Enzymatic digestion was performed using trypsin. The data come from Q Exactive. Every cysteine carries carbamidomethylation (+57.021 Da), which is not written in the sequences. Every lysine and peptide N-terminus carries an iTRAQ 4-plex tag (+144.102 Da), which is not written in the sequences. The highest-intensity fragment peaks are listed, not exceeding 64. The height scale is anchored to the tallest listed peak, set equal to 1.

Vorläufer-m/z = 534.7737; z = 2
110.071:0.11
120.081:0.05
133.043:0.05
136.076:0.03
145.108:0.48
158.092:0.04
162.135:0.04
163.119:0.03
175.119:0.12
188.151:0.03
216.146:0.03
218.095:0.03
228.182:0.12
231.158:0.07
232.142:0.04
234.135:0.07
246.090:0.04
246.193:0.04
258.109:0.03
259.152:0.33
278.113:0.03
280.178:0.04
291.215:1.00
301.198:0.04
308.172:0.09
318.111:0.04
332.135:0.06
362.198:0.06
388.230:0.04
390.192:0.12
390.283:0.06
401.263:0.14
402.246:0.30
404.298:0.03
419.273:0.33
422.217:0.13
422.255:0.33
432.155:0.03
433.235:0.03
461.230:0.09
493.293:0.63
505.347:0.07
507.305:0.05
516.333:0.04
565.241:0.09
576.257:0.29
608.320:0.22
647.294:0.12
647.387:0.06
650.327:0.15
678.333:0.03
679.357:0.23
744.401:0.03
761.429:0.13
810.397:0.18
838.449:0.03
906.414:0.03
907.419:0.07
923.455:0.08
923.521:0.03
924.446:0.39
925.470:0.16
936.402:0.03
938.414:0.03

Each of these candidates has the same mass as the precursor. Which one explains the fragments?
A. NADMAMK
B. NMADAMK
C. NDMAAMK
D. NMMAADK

Answer: B
b and y ions matched to peaks: 7 for A, 11 for B, 7 for C and 5 for D.

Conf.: very high
Peak identities:
145.108 whole tag
231.158 a1
258.109 internal ADA
259.152 b1
291.215 y1
318.111 internal MAD
362.198 a2
390.192 b2
422.255 y2
433.235 a3
461.230 b3
493.293 y3
576.257 b4
608.320 y4
647.294 b5
679.357 y5
810.397 y6